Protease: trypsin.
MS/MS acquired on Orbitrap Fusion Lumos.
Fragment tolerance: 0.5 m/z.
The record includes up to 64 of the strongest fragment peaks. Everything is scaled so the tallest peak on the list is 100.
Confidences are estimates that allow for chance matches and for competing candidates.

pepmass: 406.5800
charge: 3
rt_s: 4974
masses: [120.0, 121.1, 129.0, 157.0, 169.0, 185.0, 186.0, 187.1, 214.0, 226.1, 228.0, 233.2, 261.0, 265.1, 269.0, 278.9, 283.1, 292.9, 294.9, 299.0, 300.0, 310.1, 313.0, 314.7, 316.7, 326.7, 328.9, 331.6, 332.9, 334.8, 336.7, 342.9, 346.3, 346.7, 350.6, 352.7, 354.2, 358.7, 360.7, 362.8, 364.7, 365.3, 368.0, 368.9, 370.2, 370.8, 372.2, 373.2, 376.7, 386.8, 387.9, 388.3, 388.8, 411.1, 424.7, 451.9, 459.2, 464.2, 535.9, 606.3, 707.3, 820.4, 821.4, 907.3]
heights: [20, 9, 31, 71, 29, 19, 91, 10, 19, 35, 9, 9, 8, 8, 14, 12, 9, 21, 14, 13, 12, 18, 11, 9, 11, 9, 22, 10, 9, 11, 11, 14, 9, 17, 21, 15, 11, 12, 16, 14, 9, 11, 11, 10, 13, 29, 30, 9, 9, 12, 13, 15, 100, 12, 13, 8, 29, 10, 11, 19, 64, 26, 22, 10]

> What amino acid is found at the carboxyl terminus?
Lysine, K.

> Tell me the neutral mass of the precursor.
Taking the proton mass 1.00728 off the m/z and then multiplying by 3 gives 1216.718 Da.

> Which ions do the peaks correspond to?
120.0 [Imm-F], 129.0 [y1-H2O], 157.0 [a2], 185.0 [b2], 299.0 [b3], 354.2 [y6(2+) or y3-H2O], 370.2 [a4], 372.2 [y3], 373.2 [y3 iso1], 459.2 [y4], 606.3 [y5], 707.3 [y6], 820.4 [y7]

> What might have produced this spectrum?
  ALNVLTFSPKK | 0.99

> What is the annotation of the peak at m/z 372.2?
m/z 372.2 is y3: the last 3 residues (PKK), charge 1+.

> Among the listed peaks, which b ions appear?
b2 and b3.

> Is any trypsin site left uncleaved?
The peptide has 1, after K10.